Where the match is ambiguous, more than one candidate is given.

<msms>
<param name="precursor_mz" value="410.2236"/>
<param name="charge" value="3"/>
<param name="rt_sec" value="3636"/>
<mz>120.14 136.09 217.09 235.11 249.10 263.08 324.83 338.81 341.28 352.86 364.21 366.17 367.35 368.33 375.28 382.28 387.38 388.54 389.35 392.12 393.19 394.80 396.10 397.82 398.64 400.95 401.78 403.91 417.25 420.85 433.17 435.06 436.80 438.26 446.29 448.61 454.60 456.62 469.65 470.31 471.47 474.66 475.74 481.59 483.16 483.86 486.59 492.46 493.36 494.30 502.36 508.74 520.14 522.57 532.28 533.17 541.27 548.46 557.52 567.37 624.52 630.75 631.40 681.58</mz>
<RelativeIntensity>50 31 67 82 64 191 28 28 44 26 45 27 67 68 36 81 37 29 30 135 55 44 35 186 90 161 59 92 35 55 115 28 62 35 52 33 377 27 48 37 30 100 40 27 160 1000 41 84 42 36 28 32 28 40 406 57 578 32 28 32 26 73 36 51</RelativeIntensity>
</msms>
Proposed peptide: FDTAINEFK(+8)K(+8)
Posterior probability: 99%
Formula: C44[13C]12H85N9[15N]4O17; Theoretical neutral mass: 1227.6470 Da; Mass error: +1.6 ppm; Bonds covered: 6 of 9; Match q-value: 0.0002; Source protein: ATP synthase subunit alpha (atpA, A6QIU9); Position in protein: 487-496; Observed mass: 1227.649 Da
Matched peaks: y_3 = 438.26, y_4 = 567.37, y_6^2+ = 397.82, y_7^2+ = 433.17, y_8^2+ = 483.86, y_9^2+ = 541.27, b_2 = 263.08, b_3 = 364.21, y_9-H2O^2+ = 532.28, a_2 = 235.11

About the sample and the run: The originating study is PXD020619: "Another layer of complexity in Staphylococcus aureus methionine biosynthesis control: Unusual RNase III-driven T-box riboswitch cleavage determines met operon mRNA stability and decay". The sample originates from Staphylococcus aureus subsp. aureus str. Newman. Digestion protease: trypsin. Tandem mass spectra were obtained by CID. Fragment masses are of low resolution, good to about 0.5 m/z.